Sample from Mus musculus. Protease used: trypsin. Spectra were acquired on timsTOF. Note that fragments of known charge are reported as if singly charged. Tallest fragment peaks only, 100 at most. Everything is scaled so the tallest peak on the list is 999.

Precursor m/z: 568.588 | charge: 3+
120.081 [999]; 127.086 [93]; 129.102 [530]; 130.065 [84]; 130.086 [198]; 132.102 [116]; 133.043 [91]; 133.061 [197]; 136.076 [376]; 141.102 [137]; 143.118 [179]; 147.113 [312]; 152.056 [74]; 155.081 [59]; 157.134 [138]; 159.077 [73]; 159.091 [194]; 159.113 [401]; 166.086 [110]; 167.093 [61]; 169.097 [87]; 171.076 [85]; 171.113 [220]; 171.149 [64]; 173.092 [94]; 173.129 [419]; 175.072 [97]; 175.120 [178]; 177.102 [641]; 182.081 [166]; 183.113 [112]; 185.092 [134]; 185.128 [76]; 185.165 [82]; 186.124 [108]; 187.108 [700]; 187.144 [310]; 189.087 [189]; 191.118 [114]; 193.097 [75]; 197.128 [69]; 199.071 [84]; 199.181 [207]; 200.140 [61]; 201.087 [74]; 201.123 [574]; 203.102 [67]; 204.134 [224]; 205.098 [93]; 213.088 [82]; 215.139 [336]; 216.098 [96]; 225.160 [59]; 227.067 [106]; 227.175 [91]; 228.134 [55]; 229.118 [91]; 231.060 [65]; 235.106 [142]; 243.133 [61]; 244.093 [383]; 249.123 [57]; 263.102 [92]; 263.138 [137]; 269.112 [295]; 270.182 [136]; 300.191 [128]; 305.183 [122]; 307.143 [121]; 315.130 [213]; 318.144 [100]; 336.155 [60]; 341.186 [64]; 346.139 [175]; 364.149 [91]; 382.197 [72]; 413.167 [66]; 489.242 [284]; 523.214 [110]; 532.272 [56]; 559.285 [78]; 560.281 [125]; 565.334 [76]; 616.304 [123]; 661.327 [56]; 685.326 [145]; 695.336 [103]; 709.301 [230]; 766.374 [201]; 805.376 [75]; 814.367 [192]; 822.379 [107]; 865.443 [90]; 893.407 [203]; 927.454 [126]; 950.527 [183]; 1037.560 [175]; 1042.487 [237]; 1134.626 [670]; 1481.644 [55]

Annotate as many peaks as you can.
immonium F 120.081; y1-H2O 129.102; y1-NH3 130.086; y1 147.113; a2 177.102; y2-H2O 186.124; y2-NH3 187.108; y2 204.134; b2 205.098; y6 685.326; y7 814.367; y8 927.454; y9 1042.487; y13-H2O 1481.644

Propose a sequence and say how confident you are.
GFQDDVDIEDQTHGK
P(correct): 99%
Could also be: none found

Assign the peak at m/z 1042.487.
The m/z 1042.487 peak is y9, meaning the last 9 residues (DIEDQTHGK), charge 1+.

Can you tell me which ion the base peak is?
Identity of m/z 120.081: immonium F - the immonium ion of phenylalanine.

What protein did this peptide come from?
Rab-like protein 6 (Rabl6, Q5U3K5), residues 452 to 466.

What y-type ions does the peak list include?
y1, y2, y6, y7, y8 and y9.